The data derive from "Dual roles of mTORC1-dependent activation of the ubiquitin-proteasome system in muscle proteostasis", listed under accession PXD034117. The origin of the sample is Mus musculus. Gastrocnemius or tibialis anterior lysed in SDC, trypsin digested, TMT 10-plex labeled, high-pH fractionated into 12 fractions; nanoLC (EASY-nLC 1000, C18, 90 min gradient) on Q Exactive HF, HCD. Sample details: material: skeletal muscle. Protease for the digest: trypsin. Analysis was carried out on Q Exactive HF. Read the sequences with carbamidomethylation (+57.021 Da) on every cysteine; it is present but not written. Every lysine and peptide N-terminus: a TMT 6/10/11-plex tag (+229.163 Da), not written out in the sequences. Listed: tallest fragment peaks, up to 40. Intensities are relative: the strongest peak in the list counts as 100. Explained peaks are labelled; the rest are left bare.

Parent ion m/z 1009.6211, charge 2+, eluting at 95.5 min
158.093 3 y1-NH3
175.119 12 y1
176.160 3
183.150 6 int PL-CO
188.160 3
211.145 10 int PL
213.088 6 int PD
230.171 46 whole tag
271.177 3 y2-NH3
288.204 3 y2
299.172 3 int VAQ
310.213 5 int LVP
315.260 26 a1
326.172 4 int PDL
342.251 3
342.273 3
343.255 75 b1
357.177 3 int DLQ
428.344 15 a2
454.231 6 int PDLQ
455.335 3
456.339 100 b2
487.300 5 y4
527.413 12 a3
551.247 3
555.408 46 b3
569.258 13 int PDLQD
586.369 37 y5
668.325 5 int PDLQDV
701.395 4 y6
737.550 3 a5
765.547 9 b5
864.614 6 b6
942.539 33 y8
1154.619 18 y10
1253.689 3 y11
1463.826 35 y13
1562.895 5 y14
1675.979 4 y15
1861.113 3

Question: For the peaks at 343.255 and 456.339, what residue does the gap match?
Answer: The separation is 113.084, consistent with leucine or isoleucine (L/I) at residue mass 113.084.

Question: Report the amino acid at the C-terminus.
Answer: Arginine, i.e. R.

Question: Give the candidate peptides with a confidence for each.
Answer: {"LLVPLVPDLQDVAQLR": "firm"}

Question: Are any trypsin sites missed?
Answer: Zero.

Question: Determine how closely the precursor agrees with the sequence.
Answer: From the calculated m/z, 1009.6142, an error of +6.8 ppm follows.